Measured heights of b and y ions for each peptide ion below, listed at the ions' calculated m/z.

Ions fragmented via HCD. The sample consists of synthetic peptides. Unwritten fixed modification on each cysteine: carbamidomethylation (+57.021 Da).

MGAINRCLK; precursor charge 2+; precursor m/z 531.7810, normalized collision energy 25
147.113 84 y1
189.069 31 b2
260.106 66 b3
260.197 11 y2
373.190 12 b4
402.186 18 b7^2
402.231 21 y6^2
420.228 7 y3
437.750 58 y7^2
458.728 9 b8^2
466.261 100 y8^2
576.329 14 y4
643.334 10 b6
690.372 56 y5
803.365 18 b7
803.456 30 y6
874.493 15 y7
916.449 82 b8
931.514 45 y8

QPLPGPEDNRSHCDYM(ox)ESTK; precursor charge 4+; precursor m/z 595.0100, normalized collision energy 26
147.113 1 y1
248.160 1 y2
335.193 2 y3
339.203 1 b3
464.235 1 y4
515.214 18 y12^3
525.199 4 y8^2
553.556 1 y13^3
589.590 1 b15^3
596.570 1 y14^3
611.271 2 y5
628.921 12 y15^3
647.928 22 y16^3
680.279 100 y17^3
717.974 11 y18^3
744.309 1 b19^3
772.317 3 y12^2
774.334 2 y6
829.830 3 y13^2
889.361 2 y7
894.352 1 y14^2
942.878 2 y15^2
971.389 3 y16^2

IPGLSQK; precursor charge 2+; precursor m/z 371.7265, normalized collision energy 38
147.113 24 y1
211.144 21 b2
315.184 100 y6^2
532.309 50 y5
629.362 27 y6

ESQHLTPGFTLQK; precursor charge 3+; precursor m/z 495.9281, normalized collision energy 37
147.113 37 y1
217.082 2 b2
275.171 51 y2
345.140 2 b3
388.255 55 y3
395.727 55 y7^2
482.199 38 b4
489.303 74 y4
571.322 2 y10^2
595.283 27 b5
636.372 35 y5
693.393 100 y6
696.331 20 b6
790.446 85 y7
850.405 6 b8
891.493 4 y8

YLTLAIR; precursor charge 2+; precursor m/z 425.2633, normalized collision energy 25
175.119 4 y1
236.666 1 y4^2
277.155 22 b2
287.190 1 y5^2
288.203 3 y2
343.732 1 y6^2
359.240 14 y3
378.202 4 b3
472.324 16 y4
491.286 1 b4
562.324 1 b5
573.372 100 y5
686.456 10 y6

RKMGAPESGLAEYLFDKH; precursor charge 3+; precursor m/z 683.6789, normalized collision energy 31
156.077 100 y1
284.172 18 y2
330.179 4 y5^2
385.703 6 b7^2
399.199 8 y3
411.711 7 y6^2
429.219 6 b8^2
457.729 22 b9^2
511.751 10 y8^2
514.271 29 b10^2
544.302 14 b5
546.267 19 y4
549.790 17 b11^2
614.311 24 b12^2
640.320 8 y11^2
659.351 13 y5
695.843 15 b13^2
770.398 11 b7
822.414 23 y6
883.433 11 b16^2
914.451 18 b9
947.480 6 b17^2
951.457 19 y7
1022.494 26 y8
1027.535 9 b10
1098.572 6 b11
1227.615 5 b12